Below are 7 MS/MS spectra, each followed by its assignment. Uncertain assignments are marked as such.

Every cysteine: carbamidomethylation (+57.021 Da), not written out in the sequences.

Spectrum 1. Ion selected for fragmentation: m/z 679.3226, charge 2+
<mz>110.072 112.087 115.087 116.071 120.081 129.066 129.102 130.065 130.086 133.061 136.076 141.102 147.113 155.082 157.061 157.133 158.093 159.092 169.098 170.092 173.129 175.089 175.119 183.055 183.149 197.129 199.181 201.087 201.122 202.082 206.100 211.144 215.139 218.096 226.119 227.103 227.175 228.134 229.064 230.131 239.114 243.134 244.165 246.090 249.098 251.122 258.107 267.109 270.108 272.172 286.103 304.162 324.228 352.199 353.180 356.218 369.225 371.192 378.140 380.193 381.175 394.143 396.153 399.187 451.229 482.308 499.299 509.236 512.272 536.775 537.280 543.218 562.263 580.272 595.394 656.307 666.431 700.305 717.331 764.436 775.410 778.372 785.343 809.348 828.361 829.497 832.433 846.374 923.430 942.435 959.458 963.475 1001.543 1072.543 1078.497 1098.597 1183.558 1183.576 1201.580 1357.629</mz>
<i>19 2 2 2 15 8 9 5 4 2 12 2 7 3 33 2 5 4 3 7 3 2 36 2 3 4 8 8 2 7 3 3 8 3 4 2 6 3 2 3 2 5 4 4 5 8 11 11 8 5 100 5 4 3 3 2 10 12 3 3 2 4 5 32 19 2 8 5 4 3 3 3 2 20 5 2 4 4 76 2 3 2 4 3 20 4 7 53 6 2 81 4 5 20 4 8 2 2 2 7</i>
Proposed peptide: (+27.99)-GAEILEHEFER [90%]
Explained intensity: 74%; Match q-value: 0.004
Labelled peaks: 110.072 = imm H | 112.087 = imm R-NH3 | 120.081 = imm F | 129.066 = a2+ | 157.061 = b2+ | 158.093 = y1-NH3+ | 175.119 = y1+ | 199.181 = internal IL-CO | 201.087 = internal AE | 215.139 = internal EI-CO | 227.175 = internal IL | 239.114 = internal EH-CO | 243.134 = internal EI | 249.098 = internal EH-H2O | 258.107 = a3+ | 267.109 = internal EH | 286.103 = b3+ | 304.162 = y2+ | 356.218 = internal EIL | 371.192 = a4+ | 378.140 = internal EHE-H2O | 380.193 = internal LEH | 381.175 = b4-H2O+ | 396.153 = internal EHE | 399.187 = b4+ | 451.229 = y3+ | 509.236 = internal LEHE | 512.272 = b5+ | 536.775 = y8++ | 537.280 = y8++ M+1 | 543.218 = internal EHEF | 562.263 = y4-H2O+ | 580.272 = y4+ | 700.305 = y5-NH3+ | 717.331 = y5+ | 778.372 = b7+ | 828.361 = y6-H2O+ | 846.374 = y6+ | 942.435 = y7-NH3+ | 959.458 = y7+ | 1072.543 = y8+ | 1183.576 = y9-H2O+ | 1201.580 = y9+ | 1357.629 = parent+

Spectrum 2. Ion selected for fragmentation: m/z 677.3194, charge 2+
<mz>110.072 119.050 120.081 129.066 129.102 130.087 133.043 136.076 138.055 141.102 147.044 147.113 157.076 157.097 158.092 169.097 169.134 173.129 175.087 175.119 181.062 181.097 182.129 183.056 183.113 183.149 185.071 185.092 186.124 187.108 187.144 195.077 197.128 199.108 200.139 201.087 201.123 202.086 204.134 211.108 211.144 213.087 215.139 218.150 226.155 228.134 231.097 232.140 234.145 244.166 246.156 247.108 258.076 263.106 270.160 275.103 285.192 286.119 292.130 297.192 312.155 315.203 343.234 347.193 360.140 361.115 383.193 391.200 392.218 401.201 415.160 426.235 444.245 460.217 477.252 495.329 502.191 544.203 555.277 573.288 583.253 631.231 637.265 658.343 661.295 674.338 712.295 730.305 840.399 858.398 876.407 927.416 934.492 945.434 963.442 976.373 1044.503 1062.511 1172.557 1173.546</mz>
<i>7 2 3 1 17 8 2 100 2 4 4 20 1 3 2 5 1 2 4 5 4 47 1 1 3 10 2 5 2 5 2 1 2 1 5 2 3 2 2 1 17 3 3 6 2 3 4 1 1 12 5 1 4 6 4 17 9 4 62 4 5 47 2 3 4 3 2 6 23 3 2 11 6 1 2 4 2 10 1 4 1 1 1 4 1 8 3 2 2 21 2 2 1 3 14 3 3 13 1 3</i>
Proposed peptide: YQVSW(+15.99)TEEPAK [90%]
Explained intensity: 59%; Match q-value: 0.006
Labelled peaks: 129.102 = y1-H2O+ | 130.087 = y1-NH3+ | 136.076 = imm Y | 141.102 = internal PA-CO | 147.113 = y1+ | 169.097 = internal PA | 187.108 = internal VS | 200.139 = y2-H2O+ | 201.123 = y2-NH3+ | 213.087 = internal TE-H2O | 218.150 = y2+ | 228.134 = internal QV | 231.097 = internal TE | 275.103 = b2-NH3+ | 292.130 = b2+ | 297.192 = y3-H2O+ | 315.203 = y3+ | 360.140 = internal TEE | 391.200 = b3+ | 426.235 = y4-H2O+ | 444.245 = y4+ | 460.217 = b4-H2O+ | 555.277 = y5-H2O+ | 573.288 = y5+ | 674.338 = y6+ | 858.398 = y7-H2O+ | 876.407 = y7+ | 945.434 = y8-H2O+ | 963.442 = y8+ | 1044.503 = y9-H2O+ | 1062.511 = y9+ | 1172.557 = y10-H2O+ | 1173.546 = y10-NH3+

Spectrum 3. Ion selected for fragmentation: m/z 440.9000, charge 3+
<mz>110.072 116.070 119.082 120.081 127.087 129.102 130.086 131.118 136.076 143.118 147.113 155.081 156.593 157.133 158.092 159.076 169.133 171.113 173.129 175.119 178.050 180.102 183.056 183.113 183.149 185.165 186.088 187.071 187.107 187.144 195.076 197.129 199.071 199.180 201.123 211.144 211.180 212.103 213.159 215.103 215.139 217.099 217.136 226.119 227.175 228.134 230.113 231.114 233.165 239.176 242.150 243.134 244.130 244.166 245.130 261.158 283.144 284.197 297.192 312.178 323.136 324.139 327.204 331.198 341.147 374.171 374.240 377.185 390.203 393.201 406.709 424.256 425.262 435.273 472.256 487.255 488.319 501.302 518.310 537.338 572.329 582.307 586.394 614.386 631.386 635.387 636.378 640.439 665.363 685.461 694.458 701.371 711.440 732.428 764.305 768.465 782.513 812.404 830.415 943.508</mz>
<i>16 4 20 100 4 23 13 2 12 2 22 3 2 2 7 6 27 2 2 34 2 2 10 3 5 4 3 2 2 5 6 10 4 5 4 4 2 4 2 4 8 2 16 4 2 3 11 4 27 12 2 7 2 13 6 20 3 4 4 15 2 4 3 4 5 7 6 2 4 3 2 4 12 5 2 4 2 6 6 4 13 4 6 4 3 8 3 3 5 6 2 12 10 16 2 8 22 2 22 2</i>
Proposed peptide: TQFLEEFLHR with an M+1 precursor [90%]
Explained intensity: 33%; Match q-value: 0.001
Labelled peaks: 110.072 = imm H | 120.081 = imm F | 156.593 = y2++ | 158.092 = y1-NH3+ | 175.119 = y1+ | 212.103 = b2-H2O+ | 230.113 = b2+ | 312.178 = y2+ | 377.185 = b3+ | 390.203 = internal FLE | 406.709 = y6-H2O++ | 425.262 = y3+ | 472.256 = y7++ | 572.329 = y4+ | 701.371 = y5+ | 812.404 = y6-H2O+ | 830.415 = y6+ | 943.508 = y7+

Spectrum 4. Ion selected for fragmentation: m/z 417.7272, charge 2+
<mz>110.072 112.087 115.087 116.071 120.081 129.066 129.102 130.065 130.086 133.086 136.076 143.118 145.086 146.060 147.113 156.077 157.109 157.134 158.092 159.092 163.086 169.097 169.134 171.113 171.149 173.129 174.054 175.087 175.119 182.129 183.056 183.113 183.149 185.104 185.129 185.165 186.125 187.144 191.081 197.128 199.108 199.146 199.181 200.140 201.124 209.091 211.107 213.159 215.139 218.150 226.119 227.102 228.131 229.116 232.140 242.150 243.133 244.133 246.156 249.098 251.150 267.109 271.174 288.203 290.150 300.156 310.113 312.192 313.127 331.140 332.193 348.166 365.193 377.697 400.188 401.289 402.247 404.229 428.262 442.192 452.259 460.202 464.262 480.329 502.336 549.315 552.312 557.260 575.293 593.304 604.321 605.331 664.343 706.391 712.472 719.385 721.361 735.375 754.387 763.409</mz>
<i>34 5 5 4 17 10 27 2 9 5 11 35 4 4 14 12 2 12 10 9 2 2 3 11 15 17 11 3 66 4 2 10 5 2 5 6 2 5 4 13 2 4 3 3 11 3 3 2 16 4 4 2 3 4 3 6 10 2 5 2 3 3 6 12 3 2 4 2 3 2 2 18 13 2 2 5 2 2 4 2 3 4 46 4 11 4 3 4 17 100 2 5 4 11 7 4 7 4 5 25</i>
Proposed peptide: AGIEVW(+3.99)R [45%]; alternatively AGLEVW(+3.99)R [45%]
Labelled peaks (first sequence): 112.087 = imm R-NH3 | 129.066 = b2+ | 157.109 = y1-H2O+ | 158.092 = y1-NH3+ | 159.092 = imm W | 175.119 = y1+ | 242.150 = b3+ | 300.156 = internal GIE | 348.166 = y2-NH3+ | 365.193 = y2+ | 464.262 = y3+ | 575.293 = y4-H2O+ | 593.304 = y4+ | 706.391 = y5+ | 763.409 = y6+

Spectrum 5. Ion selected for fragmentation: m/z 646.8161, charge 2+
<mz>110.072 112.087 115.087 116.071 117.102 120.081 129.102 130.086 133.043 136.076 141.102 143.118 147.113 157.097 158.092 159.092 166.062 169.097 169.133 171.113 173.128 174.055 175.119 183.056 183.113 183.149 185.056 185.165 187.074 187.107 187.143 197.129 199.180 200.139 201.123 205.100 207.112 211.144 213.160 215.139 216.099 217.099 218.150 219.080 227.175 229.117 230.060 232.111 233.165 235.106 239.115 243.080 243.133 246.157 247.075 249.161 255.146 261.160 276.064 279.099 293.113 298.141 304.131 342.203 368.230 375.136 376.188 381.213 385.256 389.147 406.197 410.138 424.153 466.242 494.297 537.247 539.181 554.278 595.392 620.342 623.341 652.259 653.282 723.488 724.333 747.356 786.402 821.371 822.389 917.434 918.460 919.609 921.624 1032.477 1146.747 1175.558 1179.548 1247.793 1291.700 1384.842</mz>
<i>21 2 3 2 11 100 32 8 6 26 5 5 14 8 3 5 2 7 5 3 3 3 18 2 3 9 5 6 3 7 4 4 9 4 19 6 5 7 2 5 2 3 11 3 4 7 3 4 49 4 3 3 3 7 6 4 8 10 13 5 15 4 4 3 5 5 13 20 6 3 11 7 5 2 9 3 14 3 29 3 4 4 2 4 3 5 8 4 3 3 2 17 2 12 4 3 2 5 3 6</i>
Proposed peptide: LFDMYELYAK [99%]
Explained intensity: 47%; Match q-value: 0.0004
Labelled peaks: 120.081 = imm F | 129.102 = y1-H2O+ | 130.086 = y1-NH3+ | 136.076 = imm Y | 147.113 = y1+ | 200.139 = y2-H2O+ | 201.123 = y2-NH3+ | 218.150 = y2+ | 233.165 = a2+ | 261.160 = b2+ | 376.188 = b3+ | 381.213 = y3+ | 406.197 = internal YEL | 410.138 = internal DMY | 424.153 = internal MYE | 494.297 = y4+ | 539.181 = internal DMYE | 623.341 = y5+ | 786.402 = y6+ | 1032.477 = y8+ | 1179.548 = y9+

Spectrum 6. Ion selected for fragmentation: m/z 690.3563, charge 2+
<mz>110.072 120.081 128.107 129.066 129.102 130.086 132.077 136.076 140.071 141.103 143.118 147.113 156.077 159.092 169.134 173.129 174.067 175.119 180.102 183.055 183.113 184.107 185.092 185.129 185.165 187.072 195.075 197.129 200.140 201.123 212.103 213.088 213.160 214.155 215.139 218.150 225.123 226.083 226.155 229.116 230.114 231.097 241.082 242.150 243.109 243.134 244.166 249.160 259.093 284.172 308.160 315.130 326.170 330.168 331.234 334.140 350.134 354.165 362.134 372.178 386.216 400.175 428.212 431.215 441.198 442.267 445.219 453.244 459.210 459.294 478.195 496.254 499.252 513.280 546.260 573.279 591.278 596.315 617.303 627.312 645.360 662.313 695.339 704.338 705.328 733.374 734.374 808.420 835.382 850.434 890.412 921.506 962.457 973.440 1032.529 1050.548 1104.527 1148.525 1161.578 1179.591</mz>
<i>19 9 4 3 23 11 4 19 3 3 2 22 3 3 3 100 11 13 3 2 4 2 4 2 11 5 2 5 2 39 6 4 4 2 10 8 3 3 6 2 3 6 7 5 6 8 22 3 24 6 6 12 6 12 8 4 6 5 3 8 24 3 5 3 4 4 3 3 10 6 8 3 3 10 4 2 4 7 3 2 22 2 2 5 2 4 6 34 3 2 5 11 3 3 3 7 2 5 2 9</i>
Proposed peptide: SIEEIYGEQLAK [99%]
Explained intensity: 61%; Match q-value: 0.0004; Source protein: Coatomer subunit gamma (LOC118280356, A0A2H1WIN6); Location: 603-614
Labelled peaks: 129.102 = y1-H2O+ | 130.086 = y1-NH3+ | 136.076 = imm Y | 147.113 = y1+ | 173.129 = a2+ | 183.113 = b2-H2O+ | 185.129 = internal LA | 187.072 = internal GE | 200.140 = y2-H2O+ | 201.123 = b2+ | 214.155 = internal QL-CO | 215.139 = internal IE-CO | 218.150 = y2+ | 225.123 = internal IE-H2O | 231.097 = internal EE-CO | 241.082 = internal EE-H2O | 242.150 = internal QL | 243.134 = internal IE | 259.093 = internal EE | 315.130 = internal GEQ | 330.168 = b3+ | 331.234 = y3+ | 350.134 = internal YGE | 354.165 = internal IEE-H2O | 372.178 = internal IEE | 428.212 = internal GEQL | 431.215 = a4+ | 441.198 = b4-H2O+ | 442.267 = y4-NH3+ | 459.210 = b4+ | 459.294 = y4+ | 478.195 = internal YGEQ | 645.360 = y6+ | 808.420 = y7+ | 921.506 = y8+ | 1032.529 = y9-H2O+ | 1050.548 = y9+ | 1161.578 = y10-H2O+ | 1179.591 = y10+

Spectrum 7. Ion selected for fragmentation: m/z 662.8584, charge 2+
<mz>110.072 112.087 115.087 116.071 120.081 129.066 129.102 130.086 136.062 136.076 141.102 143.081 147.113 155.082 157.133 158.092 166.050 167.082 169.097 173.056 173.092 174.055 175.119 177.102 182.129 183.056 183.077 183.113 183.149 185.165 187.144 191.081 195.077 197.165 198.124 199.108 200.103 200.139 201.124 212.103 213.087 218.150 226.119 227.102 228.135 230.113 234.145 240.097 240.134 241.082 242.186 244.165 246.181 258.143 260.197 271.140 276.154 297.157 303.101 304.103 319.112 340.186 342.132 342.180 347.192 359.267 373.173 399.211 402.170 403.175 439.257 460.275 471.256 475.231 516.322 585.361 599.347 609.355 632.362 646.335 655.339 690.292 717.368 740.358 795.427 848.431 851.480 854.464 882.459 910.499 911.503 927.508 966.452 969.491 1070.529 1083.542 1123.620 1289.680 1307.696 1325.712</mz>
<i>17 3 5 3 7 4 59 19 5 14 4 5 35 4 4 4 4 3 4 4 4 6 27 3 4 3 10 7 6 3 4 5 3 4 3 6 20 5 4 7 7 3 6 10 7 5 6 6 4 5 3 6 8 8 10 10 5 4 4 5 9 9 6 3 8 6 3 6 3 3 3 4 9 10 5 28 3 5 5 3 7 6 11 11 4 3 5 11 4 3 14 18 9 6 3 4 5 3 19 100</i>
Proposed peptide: KLNN(+0.98)GPDPELVK [95%]
Explained intensity: 24%; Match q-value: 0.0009
Labelled peaks: 129.102 = y1-H2O+ | 130.086 = y1-NH3+ | 147.113 = y1+ | 242.186 = b2+ | 246.181 = y2+ | 359.267 = y3+ | 471.256 = b4+ | 585.361 = y5+ | 740.358 = b7+ | 854.464 = y8+ | 966.452 = b9+ | 969.491 = y9+

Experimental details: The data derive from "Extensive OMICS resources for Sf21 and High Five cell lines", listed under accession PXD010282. The study's record names Spodoptera frugiperda and Trichoplusia ni. The digesting enzyme was trypsin. Charge deconvolution was applied to those fragments whose charge was readable.